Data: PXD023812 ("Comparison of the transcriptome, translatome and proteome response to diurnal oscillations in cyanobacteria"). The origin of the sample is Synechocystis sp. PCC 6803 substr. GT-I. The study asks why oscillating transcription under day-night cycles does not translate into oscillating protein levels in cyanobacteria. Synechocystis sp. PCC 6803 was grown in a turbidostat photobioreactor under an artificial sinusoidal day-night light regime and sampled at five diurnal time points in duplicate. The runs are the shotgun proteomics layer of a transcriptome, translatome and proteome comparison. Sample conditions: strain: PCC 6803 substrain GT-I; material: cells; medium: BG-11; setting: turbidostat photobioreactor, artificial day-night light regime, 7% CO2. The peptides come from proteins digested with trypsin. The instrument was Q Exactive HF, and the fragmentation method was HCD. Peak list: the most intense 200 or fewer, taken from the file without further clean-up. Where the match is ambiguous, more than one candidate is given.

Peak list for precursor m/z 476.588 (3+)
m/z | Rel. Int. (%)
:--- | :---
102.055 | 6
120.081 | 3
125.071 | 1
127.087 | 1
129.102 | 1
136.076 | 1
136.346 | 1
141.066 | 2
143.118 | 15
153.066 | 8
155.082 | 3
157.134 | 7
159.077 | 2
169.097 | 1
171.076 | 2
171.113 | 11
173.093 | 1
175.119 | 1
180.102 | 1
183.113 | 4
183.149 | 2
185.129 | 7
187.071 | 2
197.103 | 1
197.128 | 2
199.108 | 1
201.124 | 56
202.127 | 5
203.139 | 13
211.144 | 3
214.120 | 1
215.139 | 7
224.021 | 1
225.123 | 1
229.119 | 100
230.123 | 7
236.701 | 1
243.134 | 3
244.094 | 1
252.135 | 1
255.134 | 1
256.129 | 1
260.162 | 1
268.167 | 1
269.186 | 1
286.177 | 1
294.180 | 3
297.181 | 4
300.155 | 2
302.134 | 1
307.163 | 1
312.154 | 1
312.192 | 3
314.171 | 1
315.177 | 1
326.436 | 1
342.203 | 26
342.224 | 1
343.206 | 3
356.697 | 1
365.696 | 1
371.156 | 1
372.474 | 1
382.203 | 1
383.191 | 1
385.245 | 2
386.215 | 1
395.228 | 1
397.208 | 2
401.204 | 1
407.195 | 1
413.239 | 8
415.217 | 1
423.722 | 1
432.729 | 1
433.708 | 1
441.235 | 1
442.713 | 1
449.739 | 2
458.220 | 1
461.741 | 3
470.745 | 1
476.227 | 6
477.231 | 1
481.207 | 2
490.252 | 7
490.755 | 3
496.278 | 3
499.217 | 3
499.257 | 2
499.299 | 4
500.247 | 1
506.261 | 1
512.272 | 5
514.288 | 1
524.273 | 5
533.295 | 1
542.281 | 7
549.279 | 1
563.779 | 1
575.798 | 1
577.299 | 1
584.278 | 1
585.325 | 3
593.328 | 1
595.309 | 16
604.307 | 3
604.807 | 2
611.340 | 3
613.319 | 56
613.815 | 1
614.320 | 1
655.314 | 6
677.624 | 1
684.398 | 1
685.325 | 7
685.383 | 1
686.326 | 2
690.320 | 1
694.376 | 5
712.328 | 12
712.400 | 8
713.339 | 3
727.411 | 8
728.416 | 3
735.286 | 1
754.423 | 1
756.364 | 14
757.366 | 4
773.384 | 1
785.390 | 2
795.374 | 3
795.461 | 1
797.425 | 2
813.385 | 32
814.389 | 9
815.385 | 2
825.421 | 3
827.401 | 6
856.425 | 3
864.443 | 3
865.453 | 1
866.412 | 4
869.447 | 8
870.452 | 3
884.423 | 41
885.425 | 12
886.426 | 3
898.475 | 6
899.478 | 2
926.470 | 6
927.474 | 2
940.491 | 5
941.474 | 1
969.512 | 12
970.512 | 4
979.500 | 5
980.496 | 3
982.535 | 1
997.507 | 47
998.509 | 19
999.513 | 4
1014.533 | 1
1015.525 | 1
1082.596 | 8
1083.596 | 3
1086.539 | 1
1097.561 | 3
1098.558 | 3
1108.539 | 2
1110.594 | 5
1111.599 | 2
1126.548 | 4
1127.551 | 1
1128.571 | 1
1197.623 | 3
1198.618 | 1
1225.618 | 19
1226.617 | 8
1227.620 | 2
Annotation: 102.06 (immonium E) | 127.09 (internal PG-CO) | 141.07 (internal TG-H2O) | 143.12 (internal GL-CO) | 155.08 (internal PG) | 159.08 (internal TG) | 171.11 (internal GL) | 173.09 (internal AT) | 185.13 (y2-H2O) | 187.07 (internal N(+0.98)A) | 201.12 (a2) | 202.13 (a2 isotope) | 203.14 (y2) | 215.14 (internal EL-CO) | 225.12 (internal EL-H2O) | 229.12 (b2) | 230.12 (b2 isotope) | 243.13 (internal EL) | 244.09 (internal N(+0.98)AG) | 256.13 (internal PGT) | 260.16 (y3) | 268.17 (internal LAT-H2O) | 286.18 (internal LAT) | 314.17 (internal ELA) | 315.18 (internal TGR) | 342.20 (b3) | 343.21 (b3 isotope) | 371.16 (internal PGTN(+0.98)) | 385.25 (a4) | 386.22 (internal ATGR) | 395.23 (b4-H2O) | 413.24 (b4) | 415.22 (internal ELAT) | 432.73 (b9-NH3²⁺) | 496.28 (b5-H2O) | 499.22 (internal PGTN(+0.98)AG) | 499.26 (y11-H2O²⁺) | 514.29 (b5) | 549.28 (b11²⁺) | 575.80 (b12-H2O²⁺) | 604.31 (b13-H2O²⁺) | 604.81 (b13-H2O²⁺ isotope) | 613.32 (b13²⁺) | 613.82 (b13²⁺ isotope) | 614.32 (b13²⁺ 2nd isotope) | 727.41 (b7) | 728.42 (b7 isotope) | 982.54 (b10) | 997.51 (y11-H2O) | 998.51 (y11-H2O isotope) | 999.51 (y11-H2O 2nd isotope) | 1097.56 (b11) | 1098.56 (b11 isotope) | 1197.62 (a13) | 1198.62 (a13 isotope) | 1225.62 (b13) | 1226.62 (b13 isotope) | 1227.62 (b13 2nd isotope)
First choice: VELATGRPGTN(+0.98)AGLA - 95%
Modified residues: deamidation on N11 | Molecular formula: C60H102N18O22 | Bonds covered: 9 of 14 | Protein match: Phycobilisome 7.8 kDa linker polypeptide, allophycocyanin-associated, core (apcC, Q01950) | Protein's organism: Synechocystis sp.